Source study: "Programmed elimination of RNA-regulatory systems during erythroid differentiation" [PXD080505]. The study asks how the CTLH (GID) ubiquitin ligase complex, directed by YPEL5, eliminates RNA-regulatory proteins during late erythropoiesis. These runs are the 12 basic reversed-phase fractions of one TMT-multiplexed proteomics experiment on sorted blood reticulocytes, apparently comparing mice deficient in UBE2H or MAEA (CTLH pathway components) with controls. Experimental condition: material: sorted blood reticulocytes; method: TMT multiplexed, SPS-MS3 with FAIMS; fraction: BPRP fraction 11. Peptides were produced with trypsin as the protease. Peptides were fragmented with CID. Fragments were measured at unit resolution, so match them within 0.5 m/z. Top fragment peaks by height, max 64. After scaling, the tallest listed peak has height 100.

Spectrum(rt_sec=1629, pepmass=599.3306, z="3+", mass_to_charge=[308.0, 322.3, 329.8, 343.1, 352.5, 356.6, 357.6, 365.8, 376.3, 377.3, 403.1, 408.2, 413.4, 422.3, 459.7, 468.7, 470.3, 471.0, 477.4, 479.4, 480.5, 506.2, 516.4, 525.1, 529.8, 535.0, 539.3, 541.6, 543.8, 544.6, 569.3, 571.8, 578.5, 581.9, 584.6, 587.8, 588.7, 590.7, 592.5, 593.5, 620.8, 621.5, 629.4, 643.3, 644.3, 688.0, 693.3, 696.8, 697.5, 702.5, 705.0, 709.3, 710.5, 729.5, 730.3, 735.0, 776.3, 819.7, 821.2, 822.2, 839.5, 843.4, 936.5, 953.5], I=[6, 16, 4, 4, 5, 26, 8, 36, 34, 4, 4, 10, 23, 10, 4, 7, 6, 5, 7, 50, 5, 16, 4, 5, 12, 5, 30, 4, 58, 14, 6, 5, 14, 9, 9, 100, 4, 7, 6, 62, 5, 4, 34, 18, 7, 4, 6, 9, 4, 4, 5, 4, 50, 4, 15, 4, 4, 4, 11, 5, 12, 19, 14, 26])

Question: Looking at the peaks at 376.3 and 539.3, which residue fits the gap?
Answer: The gap equals 163.0 and corresponds to tyrosine (Y), which has a residue mass of 163.1.

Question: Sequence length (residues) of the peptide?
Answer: 11 residues long.

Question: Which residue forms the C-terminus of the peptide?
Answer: K (lysine).

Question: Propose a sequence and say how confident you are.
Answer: [TMT6plex]-LYHSINENGYK[TMT6plex] [0.99]

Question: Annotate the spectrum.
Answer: y1 376.3 | y2 539.3 | y4 710.5 | y5 839.5 | y6 953.5 | y6^2 477.4 | b1 343.1 | b2 506.2 | b3 643.3 | b3^2 322.3 | b4 730.3 | b4^2 365.8 | b5 843.4 | b5^2 422.3 | b6^2 479.4 | b7^2 543.8 | b9^2 629.4 | b5-H2O^2 413.4 | precursor-H2O^3 593.5 | y1 iso1 377.3 | b3 iso1 644.3

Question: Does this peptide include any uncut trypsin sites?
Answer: None.

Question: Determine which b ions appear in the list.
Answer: b1, b2, b3, b4, b5, b6, b7 and b9.

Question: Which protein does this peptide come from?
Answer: Phosphatidate phosphatase LPIN2 (LPIN2, Q92539, Homo sapiens), residues 719 to 729 (not unique: other genes encoding it, 1).